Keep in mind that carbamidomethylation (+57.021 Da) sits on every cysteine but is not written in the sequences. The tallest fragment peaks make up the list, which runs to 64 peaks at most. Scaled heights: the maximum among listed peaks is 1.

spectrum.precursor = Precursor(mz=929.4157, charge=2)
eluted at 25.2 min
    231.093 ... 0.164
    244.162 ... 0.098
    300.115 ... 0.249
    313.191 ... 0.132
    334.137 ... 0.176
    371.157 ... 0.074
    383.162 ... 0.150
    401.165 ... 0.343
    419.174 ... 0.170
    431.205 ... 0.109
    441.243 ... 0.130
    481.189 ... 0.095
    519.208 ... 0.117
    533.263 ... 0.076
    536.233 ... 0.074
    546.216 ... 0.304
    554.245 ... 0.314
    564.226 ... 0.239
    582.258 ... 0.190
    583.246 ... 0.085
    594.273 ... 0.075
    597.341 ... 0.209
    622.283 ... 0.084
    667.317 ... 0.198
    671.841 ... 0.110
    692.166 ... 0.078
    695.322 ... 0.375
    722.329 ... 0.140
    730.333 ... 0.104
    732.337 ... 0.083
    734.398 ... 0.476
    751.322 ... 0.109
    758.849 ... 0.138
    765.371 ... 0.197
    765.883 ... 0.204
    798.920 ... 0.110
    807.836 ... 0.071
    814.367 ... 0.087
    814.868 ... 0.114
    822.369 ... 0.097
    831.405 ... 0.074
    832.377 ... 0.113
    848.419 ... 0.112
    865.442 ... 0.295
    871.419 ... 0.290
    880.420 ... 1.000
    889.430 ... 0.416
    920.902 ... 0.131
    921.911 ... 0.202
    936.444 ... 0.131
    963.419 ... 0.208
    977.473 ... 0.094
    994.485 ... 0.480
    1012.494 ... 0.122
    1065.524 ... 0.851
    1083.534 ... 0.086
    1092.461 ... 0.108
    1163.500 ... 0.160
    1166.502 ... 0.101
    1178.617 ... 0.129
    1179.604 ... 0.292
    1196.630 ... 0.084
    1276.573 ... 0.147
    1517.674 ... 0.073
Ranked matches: {"TESTYLAEMHRQS[Phospho]PK": 0.99}
Mods: phosphorylation on S13 | Elemental formula: C75H121N22O29PS | Monoisotopic mass: 1856.8128 Da | Intensity explained: 61% | Bond coverage: 9 of 14 | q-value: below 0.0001 | Protein match: Protein Aster-B (GRAMD1B, Q3KR37) | Residues: 538-552 | Protein's organism: Homo sapiens | Observed mass: 1856.817 Da
Assigned peaks: 244.16 y(2)+ | 300.12 b(3)-H2O+ | 313.19 y(3)-H3PO4+ | 401.17 b(4)-H2O+ | 419.17 b(4)+ | 441.24 y(4)-H3PO4+ | 481.19 int ESTY | 533.26 y(9)-H3PO4++ | 554.25 int EMHR | 564.23 b(5)-H2O+ | 582.26 b(10)++ | 597.34 y(5)-H3PO4+ | 695.32 b(6)+ | 734.40 y(6)-H3PO4+ | 758.85 b(13)-H3PO4++ | 765.37 y(13)-H3PO4++ | 807.84 b(13)++ | 814.37 y(13)++ | 814.87 y(13)++ M+1 | 832.38 y(6)+ | 865.44 y(7)-H3PO4+ | 880.42 prec-H3PO4++ | 920.90 prec-NH3++ | 963.42 y(7)+ | 994.49 y(8)-H3PO4+ | 1065.52 y(9)-H3PO4+ | 1092.46 y(8)+ | 1163.50 b(10)+ | 1178.62 y(10)-H3PO4+ | 1276.57 y(10)+

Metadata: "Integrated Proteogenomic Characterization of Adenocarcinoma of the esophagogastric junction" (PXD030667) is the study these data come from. The origin of the sample is Homo sapiens. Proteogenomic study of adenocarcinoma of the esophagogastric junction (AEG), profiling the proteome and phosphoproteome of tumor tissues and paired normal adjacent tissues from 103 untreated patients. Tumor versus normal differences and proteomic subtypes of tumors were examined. The protein sample was treated with trypsin for digestion. Acquisition was done on autoflex.